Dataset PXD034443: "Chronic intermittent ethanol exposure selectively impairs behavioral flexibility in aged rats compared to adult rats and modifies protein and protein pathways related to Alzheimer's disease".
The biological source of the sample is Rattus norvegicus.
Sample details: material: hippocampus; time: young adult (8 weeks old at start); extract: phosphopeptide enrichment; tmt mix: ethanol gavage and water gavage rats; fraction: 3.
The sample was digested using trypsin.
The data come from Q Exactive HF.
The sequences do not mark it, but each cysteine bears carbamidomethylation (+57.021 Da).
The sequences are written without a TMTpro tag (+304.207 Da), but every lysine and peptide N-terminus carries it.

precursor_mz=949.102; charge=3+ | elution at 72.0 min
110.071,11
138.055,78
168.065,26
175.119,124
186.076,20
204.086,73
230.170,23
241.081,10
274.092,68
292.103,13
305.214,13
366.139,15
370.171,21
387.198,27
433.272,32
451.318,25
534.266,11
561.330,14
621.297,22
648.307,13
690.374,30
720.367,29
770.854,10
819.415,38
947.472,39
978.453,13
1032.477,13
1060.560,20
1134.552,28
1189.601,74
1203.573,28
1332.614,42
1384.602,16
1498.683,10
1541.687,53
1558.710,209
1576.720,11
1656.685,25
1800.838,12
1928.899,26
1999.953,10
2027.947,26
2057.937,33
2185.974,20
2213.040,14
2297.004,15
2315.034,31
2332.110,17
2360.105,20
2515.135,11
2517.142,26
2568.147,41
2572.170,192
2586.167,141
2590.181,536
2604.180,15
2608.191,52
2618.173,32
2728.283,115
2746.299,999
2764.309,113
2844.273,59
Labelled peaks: 175.119 -> y1 +R, 387.198 -> y3 +PD, 534.266 -> y4 +F, 621.297 -> y5 +S, 720.367 -> y6 +V, 978.453 -> y8 +EE, 1134.552 -> y9 +R, 1656.685 -> y13, 433.272 -> b1 +Q, 561.330 -> b2 +Q, 690.374 -> b3 +E, 819.415 -> b4 +E, 947.472 -> b5 +Q, 1060.560 -> b6 +L, 1189.601 -> b7 +E, 370.171 -> y3-NH3, 1203.573 -> y10-H3PO4, 1332.614 -> y11-H3PO4, 1558.710 -> y13-H3PO4, 1800.838 -> y15-H3PO4, 1928.899 -> y16-H3PO4, 2057.937 -> y17-H3PO4, 2315.034 -> y19-H3PO4, 2027.947 -> b14-H3PO4, 305.214 -> tag ion
First choice: QQEEQLEPEES(ph)REEVSFPDR [confident, 99%]
Modifications: phosphorylation on S11 | Molecular formula: C110[13C]7H183N30[15N]2O48P | Bond coverage: 14 of 19 | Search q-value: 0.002 | Source protein: Secretogranin-1 (Chgb, O35314) | Taxon: Rattus norvegicus | Peptide ends: one end was not made by the enzyme